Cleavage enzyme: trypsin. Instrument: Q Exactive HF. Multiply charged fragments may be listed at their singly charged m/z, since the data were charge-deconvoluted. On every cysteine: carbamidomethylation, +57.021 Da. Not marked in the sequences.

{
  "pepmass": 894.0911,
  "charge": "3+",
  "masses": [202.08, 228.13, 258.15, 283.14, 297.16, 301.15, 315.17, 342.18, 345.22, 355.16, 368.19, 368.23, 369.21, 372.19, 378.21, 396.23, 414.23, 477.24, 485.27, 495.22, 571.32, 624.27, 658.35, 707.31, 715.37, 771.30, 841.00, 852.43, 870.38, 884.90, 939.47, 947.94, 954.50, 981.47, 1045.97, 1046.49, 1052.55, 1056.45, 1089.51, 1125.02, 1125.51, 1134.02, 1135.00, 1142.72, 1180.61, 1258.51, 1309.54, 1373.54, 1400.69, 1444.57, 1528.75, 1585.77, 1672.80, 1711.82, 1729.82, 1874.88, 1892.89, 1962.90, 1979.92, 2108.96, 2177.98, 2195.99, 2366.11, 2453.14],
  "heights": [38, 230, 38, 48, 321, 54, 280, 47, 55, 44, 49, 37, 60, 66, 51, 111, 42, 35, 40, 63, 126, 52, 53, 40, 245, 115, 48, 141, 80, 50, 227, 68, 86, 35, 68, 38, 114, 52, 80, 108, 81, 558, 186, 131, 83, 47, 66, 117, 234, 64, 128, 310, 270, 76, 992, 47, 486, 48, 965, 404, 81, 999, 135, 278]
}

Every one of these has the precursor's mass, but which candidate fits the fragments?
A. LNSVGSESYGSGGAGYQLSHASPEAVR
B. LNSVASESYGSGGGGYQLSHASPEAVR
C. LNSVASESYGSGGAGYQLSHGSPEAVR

Choice C, LNSVASESYGSGGAGYQLSHGSPEAVR.

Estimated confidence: 0.99
Peak identities:
345.22  y3
571.32  y5
658.35  y6
715.37  y7
852.43  y8
939.47  y9
1052.55  y10
1180.61  y11
1400.69  y13
1528.75  y15
1585.77  y16
1672.80  y17
1729.82  y18
1892.89  y19
1979.92  y20
2108.96  y21
2195.99  y22
1134.02  y23++
2366.11  y24
2453.14  y25
228.13  b2
315.17  b3
414.23  b4
485.27  b5
1711.82  y18-H2O
1874.88  y19-H2O
1962.90  y20-NH3
981.47  y20-H2O++
1045.97  y21-H2O++
2177.98  y22-H2O
1125.02  y23-H2O++
1125.51  y23-NH3++
297.16  b3-H2O
396.23  b4-H2O
202.08  internal NS
258.15  internal SVA
283.14  internal NSV-H2O
301.15  internal NSV
372.19  internal NSVA